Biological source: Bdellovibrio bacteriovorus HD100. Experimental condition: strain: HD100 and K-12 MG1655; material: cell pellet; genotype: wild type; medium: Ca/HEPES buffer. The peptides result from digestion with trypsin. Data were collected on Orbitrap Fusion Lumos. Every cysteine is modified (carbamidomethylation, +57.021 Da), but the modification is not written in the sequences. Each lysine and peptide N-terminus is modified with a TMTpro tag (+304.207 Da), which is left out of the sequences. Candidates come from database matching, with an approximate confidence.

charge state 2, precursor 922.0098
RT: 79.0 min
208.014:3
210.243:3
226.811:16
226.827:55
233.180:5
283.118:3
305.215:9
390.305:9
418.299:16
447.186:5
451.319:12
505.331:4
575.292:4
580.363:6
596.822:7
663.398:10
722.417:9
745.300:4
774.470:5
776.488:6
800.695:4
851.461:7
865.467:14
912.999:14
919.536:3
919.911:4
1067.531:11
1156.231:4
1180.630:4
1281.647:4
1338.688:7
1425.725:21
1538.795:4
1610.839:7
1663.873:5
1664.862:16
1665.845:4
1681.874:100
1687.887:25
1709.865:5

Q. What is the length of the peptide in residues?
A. 14 residues in total.

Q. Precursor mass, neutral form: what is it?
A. Taking the proton mass 1.00728 off the m/z and then multiplying by 2 gives 1842.005 Da.

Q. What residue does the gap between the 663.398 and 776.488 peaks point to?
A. Taking the difference yields 113.090, in agreement with leucine or isoleucine (L/I), residue mass 113.084.

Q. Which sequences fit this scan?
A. LSGTISEEALYLSR, almost certain

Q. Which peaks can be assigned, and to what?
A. 305.22 tag ion, 390.31 a1, 418.30 b1, 505.33 b2, 663.40 b4, 722.42 y6, 776.49 b5, 851.46 y7, 913.00 p-H2O++, 1067.53 y9, 1180.63 y10, 1281.65 y11, 1338.69 y12, 1425.73 y13

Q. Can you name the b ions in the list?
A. b1, b2, b4 and b5.

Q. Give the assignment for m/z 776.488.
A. The signal at m/z 776.488 is annotated b5: the first 5 residues (LSGTI), charge 1+.

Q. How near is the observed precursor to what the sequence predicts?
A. Since the calculated m/z is 922.0102, the error works out to -0.5 ppm.